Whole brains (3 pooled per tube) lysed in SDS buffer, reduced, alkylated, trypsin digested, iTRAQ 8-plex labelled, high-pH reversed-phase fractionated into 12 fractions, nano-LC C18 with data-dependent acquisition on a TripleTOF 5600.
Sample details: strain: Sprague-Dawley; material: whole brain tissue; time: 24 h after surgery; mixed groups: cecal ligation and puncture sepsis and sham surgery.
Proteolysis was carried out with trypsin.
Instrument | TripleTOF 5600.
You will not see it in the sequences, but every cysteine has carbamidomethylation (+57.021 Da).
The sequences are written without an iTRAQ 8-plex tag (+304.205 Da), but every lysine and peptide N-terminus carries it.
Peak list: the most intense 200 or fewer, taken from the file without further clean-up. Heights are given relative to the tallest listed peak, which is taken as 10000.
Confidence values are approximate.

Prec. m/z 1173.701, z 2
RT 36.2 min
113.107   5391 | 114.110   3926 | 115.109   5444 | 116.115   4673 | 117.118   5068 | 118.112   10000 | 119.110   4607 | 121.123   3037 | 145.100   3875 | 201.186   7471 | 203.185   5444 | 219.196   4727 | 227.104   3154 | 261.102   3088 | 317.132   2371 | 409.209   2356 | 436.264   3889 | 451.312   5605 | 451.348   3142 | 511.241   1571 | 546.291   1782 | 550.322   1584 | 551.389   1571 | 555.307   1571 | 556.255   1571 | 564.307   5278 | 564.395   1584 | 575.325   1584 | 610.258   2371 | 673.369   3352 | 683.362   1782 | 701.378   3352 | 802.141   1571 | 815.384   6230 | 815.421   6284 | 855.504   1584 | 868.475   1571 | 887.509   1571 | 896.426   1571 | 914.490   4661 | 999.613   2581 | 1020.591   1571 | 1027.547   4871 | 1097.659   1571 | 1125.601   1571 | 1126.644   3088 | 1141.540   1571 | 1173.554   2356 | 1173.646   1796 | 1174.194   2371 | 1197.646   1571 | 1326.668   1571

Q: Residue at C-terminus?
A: Lysine, symbol K.

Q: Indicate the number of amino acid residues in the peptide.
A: Length: 15 residues.

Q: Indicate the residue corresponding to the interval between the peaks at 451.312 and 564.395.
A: The spacing of 113.083 matches leucine or isoleucine (L/I), whose residue mass is 113.084.

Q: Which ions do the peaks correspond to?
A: [(451.312, "y1+"), (564.395, "y2+"), (564.307, "b2+"), (701.378, "b3+"), (815.421, "b4+"), (914.490, "b5+"), (1027.547, "b6+"), (1126.644, "b7+"), (546.291, "b2-H2O+"), (683.362, "b3-H2O+"), (555.307, "b7-NH3++"), (673.369, "a3+"), (113.107, "reporter ion"), (114.110, "reporter ion"), (115.109, "reporter ion"), (116.115, "reporter ion"), (117.118, "reporter ion"), (118.112, "reporter ion"), (119.110, "reporter ion")]

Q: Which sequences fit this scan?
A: MQHNVLVAEVTQQLK [0.99]

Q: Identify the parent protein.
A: Cullin-3 (Cul3, B5DF89), residues 717 to 731 (shared; other genes: 1).